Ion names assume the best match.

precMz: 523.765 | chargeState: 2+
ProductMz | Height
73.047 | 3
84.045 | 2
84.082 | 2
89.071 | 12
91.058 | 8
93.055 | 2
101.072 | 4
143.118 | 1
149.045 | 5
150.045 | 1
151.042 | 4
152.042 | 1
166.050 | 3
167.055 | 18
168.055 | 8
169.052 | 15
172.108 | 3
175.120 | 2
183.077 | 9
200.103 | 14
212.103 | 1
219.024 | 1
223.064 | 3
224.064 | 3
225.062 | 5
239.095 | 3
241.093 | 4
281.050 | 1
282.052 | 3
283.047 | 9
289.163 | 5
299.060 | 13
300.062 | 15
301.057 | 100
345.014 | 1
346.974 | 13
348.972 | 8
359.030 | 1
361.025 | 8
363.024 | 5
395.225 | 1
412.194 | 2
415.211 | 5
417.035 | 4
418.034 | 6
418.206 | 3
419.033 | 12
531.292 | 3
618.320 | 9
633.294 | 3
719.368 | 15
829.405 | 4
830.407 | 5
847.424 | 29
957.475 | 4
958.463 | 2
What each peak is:
y1 +R: 175.120
y2 +N: 289.163
y3 +E: 418.206
y4 +I: 531.292
y5 +S: 618.320
y6 +T: 719.368
y7 +Q: 847.424
b2 +AQ: 200.103
y7-H2O: 829.405
y7-NH3: 830.407
y7-H2O++: 415.211
y8-H2O: 957.475
y8-NH3: 958.463
b2-NH3: 183.077
a2: 172.108
E-H2O immonium: 84.045
Q immonium: 101.072
Peptide call: AQQTSIENR
Match confidence: very high, 99%
Close rivals: none
Explained intensity: 28% | Cleavages seen: 7 of 8 | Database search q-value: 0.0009

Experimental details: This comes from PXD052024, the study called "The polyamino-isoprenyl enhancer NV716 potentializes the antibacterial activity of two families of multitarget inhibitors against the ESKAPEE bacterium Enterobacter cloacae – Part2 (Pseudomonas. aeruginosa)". The specimen is from Pseudomonas aeruginosa BWHPSA046. Cleaved with trypsin. Spectrometer: Q Exactive Plus. Processing: isotope clusters collapsed and converted to charge 1; other peaks left as measured.